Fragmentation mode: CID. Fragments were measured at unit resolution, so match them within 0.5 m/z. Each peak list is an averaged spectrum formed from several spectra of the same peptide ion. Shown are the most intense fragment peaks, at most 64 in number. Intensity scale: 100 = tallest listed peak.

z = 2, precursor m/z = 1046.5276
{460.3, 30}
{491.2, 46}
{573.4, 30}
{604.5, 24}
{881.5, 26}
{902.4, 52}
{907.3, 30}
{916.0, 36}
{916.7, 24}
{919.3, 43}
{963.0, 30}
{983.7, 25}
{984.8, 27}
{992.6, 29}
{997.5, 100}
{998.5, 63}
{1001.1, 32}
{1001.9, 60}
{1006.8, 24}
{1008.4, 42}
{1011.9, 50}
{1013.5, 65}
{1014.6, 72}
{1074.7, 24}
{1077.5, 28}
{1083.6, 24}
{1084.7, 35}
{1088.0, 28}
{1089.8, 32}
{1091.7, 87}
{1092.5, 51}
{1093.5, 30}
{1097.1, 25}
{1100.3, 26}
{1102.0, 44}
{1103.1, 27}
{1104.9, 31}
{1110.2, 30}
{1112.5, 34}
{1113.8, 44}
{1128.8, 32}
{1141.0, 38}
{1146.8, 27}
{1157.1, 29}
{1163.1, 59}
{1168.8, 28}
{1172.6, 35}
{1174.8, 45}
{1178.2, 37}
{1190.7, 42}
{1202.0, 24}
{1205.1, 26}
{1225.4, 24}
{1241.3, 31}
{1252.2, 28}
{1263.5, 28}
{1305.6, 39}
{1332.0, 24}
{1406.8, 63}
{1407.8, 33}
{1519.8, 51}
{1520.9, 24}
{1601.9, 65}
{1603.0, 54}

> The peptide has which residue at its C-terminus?
It is glutamate (E).

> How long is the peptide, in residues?
Residues: 19.

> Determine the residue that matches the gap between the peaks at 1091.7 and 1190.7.
Delta = 99.0; match: valine (V) (residue mass 99.1).

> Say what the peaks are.
491.2,y4
573.4,b5
604.5,y5
902.4,b8
919.3,y8
983.7,b9-18
1091.7,y10
1092.5,y10 M+1
1190.7,y11
1305.6,y12
1406.8,y13
1407.8,y13 M+1
1519.8,y14
1520.9,y14 M+1
1601.9,b15
1603.0,b15 M+1

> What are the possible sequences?
ISC(cam)LVITDVGDSDIIKTNE (0.99)